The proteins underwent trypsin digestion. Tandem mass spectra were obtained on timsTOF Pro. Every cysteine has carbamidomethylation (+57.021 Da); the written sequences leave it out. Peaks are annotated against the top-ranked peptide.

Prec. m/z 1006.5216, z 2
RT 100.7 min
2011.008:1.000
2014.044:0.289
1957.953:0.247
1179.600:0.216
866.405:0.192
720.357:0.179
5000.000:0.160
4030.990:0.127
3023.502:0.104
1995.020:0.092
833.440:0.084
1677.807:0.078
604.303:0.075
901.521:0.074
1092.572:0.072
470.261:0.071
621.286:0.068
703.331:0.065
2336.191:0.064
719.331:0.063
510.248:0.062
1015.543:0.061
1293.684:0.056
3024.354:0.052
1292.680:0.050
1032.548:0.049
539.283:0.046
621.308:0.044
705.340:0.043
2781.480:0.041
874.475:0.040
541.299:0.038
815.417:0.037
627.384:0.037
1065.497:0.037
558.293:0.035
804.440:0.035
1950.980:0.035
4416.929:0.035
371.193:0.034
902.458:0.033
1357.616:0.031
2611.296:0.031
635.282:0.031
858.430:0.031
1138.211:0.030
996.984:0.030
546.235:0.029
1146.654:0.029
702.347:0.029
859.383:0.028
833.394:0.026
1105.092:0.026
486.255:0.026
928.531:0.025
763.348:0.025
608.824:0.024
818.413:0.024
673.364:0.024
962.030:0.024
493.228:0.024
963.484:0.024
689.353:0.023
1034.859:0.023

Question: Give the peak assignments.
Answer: 604.303 = y5, 719.331 = y6 +D, 866.405 = y7 +F, 1092.572 = y9 +LL, 1179.600 = y10 +S, 1292.680 = y11 +I, 493.228 = b4, 621.286 = b5 +Q, 720.357 = b6 +V, 833.440 = b7 +I, 1146.654 = b10 +SLL, 702.347 = b6-H2O, 703.331 = b6-NH3, 815.417 = b7-H2O, 902.458 = b8-H2O, 1015.543 = b9-H2O, 371.193 = internal-LEQ, 470.261 = internal-LEQV, 1293.684 = y11 isotope

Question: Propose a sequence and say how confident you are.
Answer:
1) YSLEQVISLLFDDSNLR (99%)